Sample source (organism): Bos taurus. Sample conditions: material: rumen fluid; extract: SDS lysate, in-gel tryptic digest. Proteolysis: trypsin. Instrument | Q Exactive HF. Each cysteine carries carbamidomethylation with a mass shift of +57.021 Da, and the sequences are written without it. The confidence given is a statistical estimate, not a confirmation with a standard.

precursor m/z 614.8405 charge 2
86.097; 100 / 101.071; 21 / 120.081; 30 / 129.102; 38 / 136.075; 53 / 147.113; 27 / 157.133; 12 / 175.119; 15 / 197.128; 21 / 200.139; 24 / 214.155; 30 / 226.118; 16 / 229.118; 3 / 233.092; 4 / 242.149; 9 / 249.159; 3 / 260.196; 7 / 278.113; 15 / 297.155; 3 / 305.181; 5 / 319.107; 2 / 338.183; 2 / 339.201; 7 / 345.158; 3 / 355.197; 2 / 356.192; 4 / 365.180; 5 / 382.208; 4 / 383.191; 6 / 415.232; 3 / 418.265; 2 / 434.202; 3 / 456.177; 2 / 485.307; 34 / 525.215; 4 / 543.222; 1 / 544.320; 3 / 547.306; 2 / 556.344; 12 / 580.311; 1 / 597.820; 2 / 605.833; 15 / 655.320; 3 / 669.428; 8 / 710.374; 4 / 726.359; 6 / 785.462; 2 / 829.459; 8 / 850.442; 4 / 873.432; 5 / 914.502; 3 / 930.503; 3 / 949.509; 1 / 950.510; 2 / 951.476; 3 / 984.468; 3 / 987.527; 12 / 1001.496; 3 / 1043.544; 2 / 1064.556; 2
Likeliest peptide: QIGTCLAPQIK
Estimated confidence: 0.99
Other possibilities: none
Monoisotopic mass: 1227.6645 Da | Precursor mass error: +1.5 ppm | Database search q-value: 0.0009 | Measured neutral mass: 1227.666 Da
Explained peaks: 86.097 -> Imm-L/I | 101.071 -> a1 | 129.102 -> y1-H2O | 147.113 -> y1 | 214.155 -> a2 | 226.118 -> internal PQ | 242.149 -> b2 | 260.196 -> y2 | 297.155 -> internal APQ | 319.107 -> internal GTC | 339.201 -> internal PQI | 345.158 -> internal CLA | 382.208 -> b4-H2O | 383.191 -> b4-NH3 | 415.232 -> y7²⁺ | 485.307 -> y4 | 543.222 -> b5-NH3 | 556.344 -> y5 | 605.833 -> prec-H2O²⁺ | 655.320 -> b6-H2O | 669.428 -> y6 | 726.359 -> b7-H2O | 829.459 -> y7 | 930.503 -> y8 | 951.476 -> b9-H2O | 987.527 -> y9 | 1064.556 -> b10-H2O
Probable co-eluting peptide: NLQYYEISAK [z=2] - 305.181 -> y3 | 356.192 -> b3 | 418.265 -> y4 | 547.306 -> y5 | 710.374 -> y6 | 873.432 -> y7 | 1001.496 -> y8